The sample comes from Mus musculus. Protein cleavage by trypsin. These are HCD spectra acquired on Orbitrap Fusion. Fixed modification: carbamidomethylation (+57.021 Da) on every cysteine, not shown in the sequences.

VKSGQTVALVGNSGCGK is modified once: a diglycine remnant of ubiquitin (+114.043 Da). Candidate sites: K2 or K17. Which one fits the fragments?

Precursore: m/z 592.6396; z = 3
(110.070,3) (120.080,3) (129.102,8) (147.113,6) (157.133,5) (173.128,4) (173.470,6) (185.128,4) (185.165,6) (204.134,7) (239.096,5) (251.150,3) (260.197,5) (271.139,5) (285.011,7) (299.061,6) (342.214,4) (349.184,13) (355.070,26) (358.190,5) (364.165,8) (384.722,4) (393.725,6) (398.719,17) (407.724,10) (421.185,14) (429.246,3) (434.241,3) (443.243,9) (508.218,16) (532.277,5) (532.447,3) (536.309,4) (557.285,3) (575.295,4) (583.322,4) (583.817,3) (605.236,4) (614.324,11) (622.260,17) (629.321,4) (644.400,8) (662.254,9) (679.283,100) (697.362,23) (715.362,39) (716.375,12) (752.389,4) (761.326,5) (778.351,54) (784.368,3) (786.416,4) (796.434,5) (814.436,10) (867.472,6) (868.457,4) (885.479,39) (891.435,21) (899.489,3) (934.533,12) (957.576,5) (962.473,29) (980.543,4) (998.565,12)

The site is K2, and the peptide is written VK(gg)SGQTVALVGNSGCGK. Fits K2, not K17: y7 at 679.283, y8 at 778.351 and b8 at 885.479.

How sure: 0.99
Explained peaks: 129.102 (y1-H2O); 147.113 (y1); 157.133 (int. AL-CO); 185.128 (int. AL); 204.134 (y2); 271.139 (int. VGN); 342.214 (b2); 349.184 (b6-H2O^2); 358.190 (b6^2); 364.165 (y3); 398.719 (b7-H2O^2); 407.724 (b7^2); 421.185 (y4); 429.246 (b3); 434.241 (b8-H2O^2); 443.243 (b8^2); 508.218 (y5); 605.236 (y6-NH3); 614.324 (b5); 622.260 (y6); 662.254 (y7-NH3); 679.283 (y7); 697.362 (b6-H2O); 761.326 (y8-NH3); 778.351 (y8); 796.434 (b7-H2O); 814.436 (b7); 867.472 (b8-H2O); 868.457 (b8-NH3); 885.479 (b8); 891.435 (y9); 962.473 (y10); 980.543 (b9-H2O); 998.565 (b9)